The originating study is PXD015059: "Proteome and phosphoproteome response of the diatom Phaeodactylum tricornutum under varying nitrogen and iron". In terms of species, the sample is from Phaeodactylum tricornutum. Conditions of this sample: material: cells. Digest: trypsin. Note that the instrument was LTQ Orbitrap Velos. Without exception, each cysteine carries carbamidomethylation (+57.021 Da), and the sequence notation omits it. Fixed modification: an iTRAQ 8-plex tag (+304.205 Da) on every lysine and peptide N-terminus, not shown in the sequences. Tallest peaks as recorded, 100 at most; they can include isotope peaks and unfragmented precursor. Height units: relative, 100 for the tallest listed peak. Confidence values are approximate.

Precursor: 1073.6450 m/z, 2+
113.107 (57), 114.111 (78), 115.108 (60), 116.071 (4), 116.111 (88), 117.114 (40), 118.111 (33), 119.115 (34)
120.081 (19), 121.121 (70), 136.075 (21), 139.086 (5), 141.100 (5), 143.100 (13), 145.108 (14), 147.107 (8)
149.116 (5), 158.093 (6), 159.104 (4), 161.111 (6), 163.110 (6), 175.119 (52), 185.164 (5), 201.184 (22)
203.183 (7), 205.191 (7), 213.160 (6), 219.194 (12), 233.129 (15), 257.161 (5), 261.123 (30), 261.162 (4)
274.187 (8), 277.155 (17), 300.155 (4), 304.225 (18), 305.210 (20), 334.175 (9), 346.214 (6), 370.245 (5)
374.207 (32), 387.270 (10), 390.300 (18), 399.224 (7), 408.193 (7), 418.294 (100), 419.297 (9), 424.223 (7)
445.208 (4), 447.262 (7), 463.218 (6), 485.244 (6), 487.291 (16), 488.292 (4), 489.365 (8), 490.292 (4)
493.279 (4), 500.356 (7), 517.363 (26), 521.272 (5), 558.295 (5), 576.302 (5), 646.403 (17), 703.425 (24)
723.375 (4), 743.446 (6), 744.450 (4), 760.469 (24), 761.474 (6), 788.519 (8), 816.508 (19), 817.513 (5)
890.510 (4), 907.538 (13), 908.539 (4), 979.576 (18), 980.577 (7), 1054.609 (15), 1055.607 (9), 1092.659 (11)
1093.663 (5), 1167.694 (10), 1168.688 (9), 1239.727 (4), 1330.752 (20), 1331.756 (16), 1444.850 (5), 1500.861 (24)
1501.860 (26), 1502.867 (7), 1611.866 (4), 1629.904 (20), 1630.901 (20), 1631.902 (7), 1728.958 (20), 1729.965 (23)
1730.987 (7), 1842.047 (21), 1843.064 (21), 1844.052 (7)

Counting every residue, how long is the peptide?
Number of residues: 15.

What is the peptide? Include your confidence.
LVEGIYLFFPYILVR
How sure: fairly confident, 90%

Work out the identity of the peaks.
b1 at 418.29 | tag reporter at 116.11 | tag reporter at 114.11 | tag reporter at 121.12 | tag reporter at 115.11 | tag reporter at 113.11 | y1 at 175.12 | tag reporter at 117.11 | tag reporter at 119.12 | tag reporter at 118.11 | PYI internal at 374.21 | PY internal at 261.12 | b2 at 517.36 | y12 iso1 at 1501.86 | y6 at 760.47 | y12 at 1500.86 | b4 at 703.43 | y14 iso1 at 1729.97 | imm(Y) at 136.08 | cleaved tag at 305.21 | y13 at 1629.90 | y10 at 1330.75 | y14 at 1728.96 | y13 iso1 at 1630.90 | b5 at 816.51 | a1 at 390.30 | b6 at 979.58 | b3 at 646.40 | IY internal at 277.16 | y10 iso1 at 1331.76 | PYIL internal at 487.29 | y8 at 1054.61 | PY-CO internal at 233.13 | y7 at 907.54 | b7 at 1092.66 | y9 at 1167.69 | y3 at 387.27 | b1 iso1 at 419.30 | GIY internal at 334.18 | y9 iso1 at 1168.69 | y8 iso1 at 1055.61 | a5 at 788.52 | a2 at 489.37 | y2 at 274.19 | y12 iso2 at 1502.87 | YLF internal at 424.22 | VEGI internal at 399.22 | FPY internal at 408.19 | y13 iso2 at 1631.90 | y4 at 500.36 | GIYL internal at 447.26 | b6 iso1 at 980.58 | LV internal at 213.16 | y6-NH3 at 743.45 | EGIY internal at 463.22 | y1-NH3 at 158.09 | y6 iso1 at 761.47 | y3-NH3 at 370.25 | b7 iso1 at 1093.66 | LV-CO internal at 185.16 | FPYI internal at 521.27 | b5 iso1 at 817.51 | y2-NH3 at 257.16 | PYIL internal iso1 at 488.29 | y7-NH3 at 890.51 | b8 at 1239.73 | EGI internal at 300.16 | y7 iso1 at 908.54 | y6-NH3 iso1 at 744.45